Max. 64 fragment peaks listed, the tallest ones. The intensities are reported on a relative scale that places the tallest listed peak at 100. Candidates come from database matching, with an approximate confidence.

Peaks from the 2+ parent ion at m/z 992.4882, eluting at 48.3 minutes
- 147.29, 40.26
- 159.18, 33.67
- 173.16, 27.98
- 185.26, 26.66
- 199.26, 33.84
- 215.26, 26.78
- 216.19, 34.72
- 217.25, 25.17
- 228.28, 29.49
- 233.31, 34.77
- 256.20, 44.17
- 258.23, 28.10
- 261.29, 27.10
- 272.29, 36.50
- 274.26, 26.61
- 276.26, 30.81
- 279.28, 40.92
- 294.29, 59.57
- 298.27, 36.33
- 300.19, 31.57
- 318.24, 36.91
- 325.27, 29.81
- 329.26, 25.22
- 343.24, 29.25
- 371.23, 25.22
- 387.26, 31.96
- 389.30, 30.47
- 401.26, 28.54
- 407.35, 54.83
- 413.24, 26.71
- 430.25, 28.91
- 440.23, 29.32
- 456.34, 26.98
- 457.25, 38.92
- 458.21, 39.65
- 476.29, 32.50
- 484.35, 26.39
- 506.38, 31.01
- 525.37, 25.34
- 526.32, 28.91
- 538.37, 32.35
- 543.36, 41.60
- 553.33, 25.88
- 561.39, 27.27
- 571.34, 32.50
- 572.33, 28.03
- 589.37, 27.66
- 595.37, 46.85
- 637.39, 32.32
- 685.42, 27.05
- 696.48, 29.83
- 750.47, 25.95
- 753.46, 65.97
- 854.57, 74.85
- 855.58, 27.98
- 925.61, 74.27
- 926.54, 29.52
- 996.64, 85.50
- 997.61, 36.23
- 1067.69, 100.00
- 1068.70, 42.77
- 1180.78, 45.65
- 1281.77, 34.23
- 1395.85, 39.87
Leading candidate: GTDDSLNTLAAATGTGMLFK, 0.99
PTMs: none
Molecular formula: C84H138N22O31S
Calculated mass: 1982.9619 Da
Share of listed intensity explained: 57%
Bond coverage: 18 of 19
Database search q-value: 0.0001
Organism: Apis mellifera
Assigned peaks:
147.29: y1
159.18: b2
256.20: b3-H2O
274.26: b3
276.26: y2-H2O
294.29: y2
371.23: b4-H2O
389.30: b4
407.35: y3
458.21: b5-H2O
476.29: b5
525.37: y11-H2O++
538.37: y4
561.39: a6
571.34: b6-H2O
589.37: b6
595.37: y5
685.42: b7-H2O
696.48: y6
753.46: y7
854.57: y8
855.58: y8 isotope
925.61: y9
926.54: y9 isotope
996.64: y10
997.61: y10 isotope
1067.69: y11
1068.70: y11 isotope
1180.78: y12
1281.77: y13
1395.85: y14

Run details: Species: Apis mellifera. Recorded for this sample: material: hemocytes; extract: cell-surface tryptic shaving peptides. Protein digestion was performed with trypsin. Instrument: Orbitrap Exploris 240, HCD. Fragment tolerance: 0.5 m/z.